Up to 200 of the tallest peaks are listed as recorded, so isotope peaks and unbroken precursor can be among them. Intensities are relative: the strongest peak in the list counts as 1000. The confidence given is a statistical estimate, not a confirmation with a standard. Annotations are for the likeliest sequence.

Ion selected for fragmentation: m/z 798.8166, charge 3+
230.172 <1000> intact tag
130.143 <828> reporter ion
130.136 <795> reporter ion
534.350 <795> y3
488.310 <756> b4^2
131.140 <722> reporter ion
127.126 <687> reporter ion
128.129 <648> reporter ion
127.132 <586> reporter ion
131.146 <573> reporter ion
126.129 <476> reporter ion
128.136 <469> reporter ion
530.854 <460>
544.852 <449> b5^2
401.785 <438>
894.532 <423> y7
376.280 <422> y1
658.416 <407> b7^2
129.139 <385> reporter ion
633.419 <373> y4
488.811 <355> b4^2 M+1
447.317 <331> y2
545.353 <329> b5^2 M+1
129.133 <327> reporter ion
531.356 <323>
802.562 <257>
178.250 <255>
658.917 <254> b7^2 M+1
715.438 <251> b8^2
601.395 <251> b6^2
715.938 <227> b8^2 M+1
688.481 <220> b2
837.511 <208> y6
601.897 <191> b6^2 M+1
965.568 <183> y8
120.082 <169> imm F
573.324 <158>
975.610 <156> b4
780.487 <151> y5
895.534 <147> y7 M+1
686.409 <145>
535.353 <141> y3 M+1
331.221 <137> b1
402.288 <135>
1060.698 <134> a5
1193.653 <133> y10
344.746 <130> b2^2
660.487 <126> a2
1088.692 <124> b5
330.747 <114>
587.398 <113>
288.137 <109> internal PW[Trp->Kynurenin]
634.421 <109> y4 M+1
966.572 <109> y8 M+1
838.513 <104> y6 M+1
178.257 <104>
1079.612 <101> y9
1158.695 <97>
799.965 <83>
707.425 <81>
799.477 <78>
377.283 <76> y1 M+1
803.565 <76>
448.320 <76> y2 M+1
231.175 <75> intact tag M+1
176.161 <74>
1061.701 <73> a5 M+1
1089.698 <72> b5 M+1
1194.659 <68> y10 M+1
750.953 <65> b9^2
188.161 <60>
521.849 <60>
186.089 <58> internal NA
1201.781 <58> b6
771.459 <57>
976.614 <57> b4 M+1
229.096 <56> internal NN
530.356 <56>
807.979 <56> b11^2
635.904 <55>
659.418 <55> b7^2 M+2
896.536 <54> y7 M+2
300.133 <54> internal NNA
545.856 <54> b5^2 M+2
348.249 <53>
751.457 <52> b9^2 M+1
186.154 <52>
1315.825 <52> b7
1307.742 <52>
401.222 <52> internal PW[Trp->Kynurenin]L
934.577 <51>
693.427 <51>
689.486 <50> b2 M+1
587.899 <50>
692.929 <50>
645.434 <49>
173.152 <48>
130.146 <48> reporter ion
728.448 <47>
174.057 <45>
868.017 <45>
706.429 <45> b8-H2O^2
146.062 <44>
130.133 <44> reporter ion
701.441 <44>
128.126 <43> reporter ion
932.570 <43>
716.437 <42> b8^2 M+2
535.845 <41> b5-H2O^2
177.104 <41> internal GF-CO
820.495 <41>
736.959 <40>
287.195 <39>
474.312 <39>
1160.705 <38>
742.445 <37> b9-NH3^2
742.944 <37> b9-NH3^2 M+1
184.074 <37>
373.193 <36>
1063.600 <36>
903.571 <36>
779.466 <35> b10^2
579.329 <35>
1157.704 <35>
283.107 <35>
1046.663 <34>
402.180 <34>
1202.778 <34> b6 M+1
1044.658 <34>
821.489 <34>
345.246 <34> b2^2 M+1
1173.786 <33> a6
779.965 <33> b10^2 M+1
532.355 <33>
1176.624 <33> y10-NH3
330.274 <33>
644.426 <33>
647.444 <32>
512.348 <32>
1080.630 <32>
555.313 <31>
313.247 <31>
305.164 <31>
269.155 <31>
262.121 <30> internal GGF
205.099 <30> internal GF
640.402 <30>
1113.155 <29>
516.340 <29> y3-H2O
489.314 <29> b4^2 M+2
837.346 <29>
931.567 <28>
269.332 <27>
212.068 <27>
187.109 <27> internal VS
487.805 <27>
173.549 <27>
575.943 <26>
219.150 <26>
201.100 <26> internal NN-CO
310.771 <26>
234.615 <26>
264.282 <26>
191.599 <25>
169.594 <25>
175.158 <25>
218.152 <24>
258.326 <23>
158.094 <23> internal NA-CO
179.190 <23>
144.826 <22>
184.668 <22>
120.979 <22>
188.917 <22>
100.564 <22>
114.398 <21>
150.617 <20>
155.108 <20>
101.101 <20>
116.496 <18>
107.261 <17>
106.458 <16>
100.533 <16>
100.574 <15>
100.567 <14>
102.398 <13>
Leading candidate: [TMT6plex]-TK[TMT6plex]PW[Trp->Kynurenin]LLNNAGGFVSAK[TMT6plex]
Est. probability: 90%
PTMs: a TMT 6/10/11-plex tag on the N-terminus, a TMT 6/10/11-plex tag on K2, oxidation to kynurenine on W4 and a TMT 6/10/11-plex tag on K16
Elemental formula: C102[13C]12H183N24[15N]3O28
Error: +10.0 ppm
Explained intensity: 76%
Backbone bonds with an ion: 14 of 15
Organism: Desulfitobacterium hafniense
Residues whose order the peaks leave open: P3-W4

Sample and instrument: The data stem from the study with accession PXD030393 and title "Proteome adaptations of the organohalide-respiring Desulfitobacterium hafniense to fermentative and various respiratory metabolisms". The biological material was derived from Desulfitobacterium hafniense DCB-2. Conditions of this sample: strain: DCB-2; material: cells; extract: OFF-Gel peptide fraction; fraction: 12. The digestion used trypsin. Peptides were fragmented with HCD and the spectra were recorded on Orbitrap Fusion Lumos.